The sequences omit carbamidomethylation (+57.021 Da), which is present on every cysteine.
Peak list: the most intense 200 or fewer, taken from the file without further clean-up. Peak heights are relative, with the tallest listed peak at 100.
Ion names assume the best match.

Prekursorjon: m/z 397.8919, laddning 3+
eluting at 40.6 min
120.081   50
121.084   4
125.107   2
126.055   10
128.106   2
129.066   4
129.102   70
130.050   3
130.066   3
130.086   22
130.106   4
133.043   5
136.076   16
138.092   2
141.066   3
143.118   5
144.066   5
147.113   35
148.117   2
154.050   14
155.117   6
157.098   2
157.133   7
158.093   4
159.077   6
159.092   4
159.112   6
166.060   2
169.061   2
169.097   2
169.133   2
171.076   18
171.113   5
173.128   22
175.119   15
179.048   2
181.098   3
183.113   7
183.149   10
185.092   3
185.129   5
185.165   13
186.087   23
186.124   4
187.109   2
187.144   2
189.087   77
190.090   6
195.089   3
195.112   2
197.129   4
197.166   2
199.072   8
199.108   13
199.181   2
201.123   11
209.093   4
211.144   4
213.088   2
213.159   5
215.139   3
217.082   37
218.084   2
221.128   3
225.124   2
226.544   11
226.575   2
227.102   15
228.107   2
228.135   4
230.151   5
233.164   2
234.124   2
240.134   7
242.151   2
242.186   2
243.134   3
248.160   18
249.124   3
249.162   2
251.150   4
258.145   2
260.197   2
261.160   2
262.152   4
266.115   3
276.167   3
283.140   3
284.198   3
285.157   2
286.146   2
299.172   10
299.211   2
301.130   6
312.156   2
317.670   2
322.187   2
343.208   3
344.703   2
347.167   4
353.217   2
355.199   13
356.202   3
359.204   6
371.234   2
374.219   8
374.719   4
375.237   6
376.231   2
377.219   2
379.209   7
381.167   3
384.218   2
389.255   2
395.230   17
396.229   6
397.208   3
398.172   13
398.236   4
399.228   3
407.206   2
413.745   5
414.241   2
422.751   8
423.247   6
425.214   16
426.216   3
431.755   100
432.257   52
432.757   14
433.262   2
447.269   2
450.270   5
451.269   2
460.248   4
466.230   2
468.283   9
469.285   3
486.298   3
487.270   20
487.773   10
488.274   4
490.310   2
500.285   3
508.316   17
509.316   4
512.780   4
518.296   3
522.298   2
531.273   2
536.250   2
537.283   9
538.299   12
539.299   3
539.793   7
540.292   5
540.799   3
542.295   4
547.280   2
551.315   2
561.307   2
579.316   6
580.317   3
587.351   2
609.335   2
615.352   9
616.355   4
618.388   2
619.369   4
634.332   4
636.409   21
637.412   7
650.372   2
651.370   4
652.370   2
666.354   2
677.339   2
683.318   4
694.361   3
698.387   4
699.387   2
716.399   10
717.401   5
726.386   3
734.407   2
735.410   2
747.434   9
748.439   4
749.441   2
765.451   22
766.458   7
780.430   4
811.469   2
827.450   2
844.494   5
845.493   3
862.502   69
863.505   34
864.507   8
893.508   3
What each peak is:
| m/z | ion |
|---|---|
| 147.113 | y1 +K |
| 248.160 | y2 +T |
| 395.230 | y3 +F |
| 508.316 | y4 +L |
| 636.409 | y5 +K |
| 765.451 | y6 +E |
| 862.502 | y7 +P |
| 431.755 | y7²⁺ |
| 539.793 | y9²⁺ +SE |
| 201.123 | b2 +LS |
| 129.102 | y1-H2O |
| 130.086 | y1-NH3 |
| 230.151 | y2-H2O |
| 377.219 | y3-H2O |
| 747.434 | y6-H2O |
| 844.494 | y7-H2O |
| 422.751 | y7-H2O²⁺ |
| 487.270 | y8-H2O²⁺ |
| 183.113 | b2-H2O |
| 312.156 | b3-H2O |
| 173.128 | a2 |
| 189.087 | internal SE-CO |
| 199.072 | internal SE-H2O |
| 199.108 | internal EP-CO |
| 209.093 | internal EP-H2O |
| 217.082 | internal SE |
| 221.128 | internal FT-CO |
| 227.102 | internal EP |
| 233.164 | internal LF-CO |
| 240.134 | internal EK-H2O |
| 242.186 | internal KL |
| 249.124 | internal FT |
| 258.145 | internal EK |
| 261.160 | internal LF |
| 355.199 | internal PEK |
| 389.255 | internal KLF |
| 468.283 | internal PEKL |
| 518.296 | internal EKLF |
| 615.352 | internal PEKLF |
| 716.399 | internal PEKLFT |
| 120.081 | immonium F |
| 121.084 | immonium F M+1 |
| 148.117 | y1 M+1 |
| 190.090 | internal SE-CO M+1 |
| 218.084 | internal SE M+1 |
| 228.107 | internal EP M+1 |
| 249.162 | y2 M+1 |
| 356.202 | internal PEK M+1 |
| 396.229 | y3 M+1 |
| 432.257 | y7²⁺ M+1 |
| 432.757 | y7²⁺ M+2 |
| 433.262 | y7²⁺ M+3 |
| 469.285 | internal PEKL M+1 |
| 487.773 | y8-H2O²⁺ M+1 |
| 488.274 | y8-H2O²⁺ M+2 |
| 509.316 | y4 M+1 |
| 540.292 | y9²⁺ M+1 |
| 540.799 | y9²⁺ M+2 |
| 616.355 | internal PEKLF M+1 |
| 637.412 | y5 M+1 |
| 717.401 | internal PEKLFT M+1 |
| 748.439 | y6-H2O M+1 |
| 749.441 | y6-H2O M+2 |
| 766.458 | y6 M+1 |
| 845.493 | y7-H2O M+1 |
| 863.505 | y7 M+1 |
| 864.507 | y7 M+2 |
ID: LSEPEKLFTK (high)
Elemental formula: C55H90N12O17
Explained intensity: 63%
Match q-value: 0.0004
Organism: Fervidobacterium pennivorans
Observed mass: 1190.654 Da

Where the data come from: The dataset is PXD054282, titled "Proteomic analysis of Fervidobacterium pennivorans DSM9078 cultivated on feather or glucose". Species of origin: Fervidobacterium pennivorans DSM 9078. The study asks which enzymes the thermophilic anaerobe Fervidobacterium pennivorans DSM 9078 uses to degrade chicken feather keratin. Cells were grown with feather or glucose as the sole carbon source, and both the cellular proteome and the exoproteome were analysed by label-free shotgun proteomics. Sample conditions: strain: DSM 9078; genome: CP003260. The proteins underwent trypsin digestion. Source instrument: Orbitrap Exploris 480.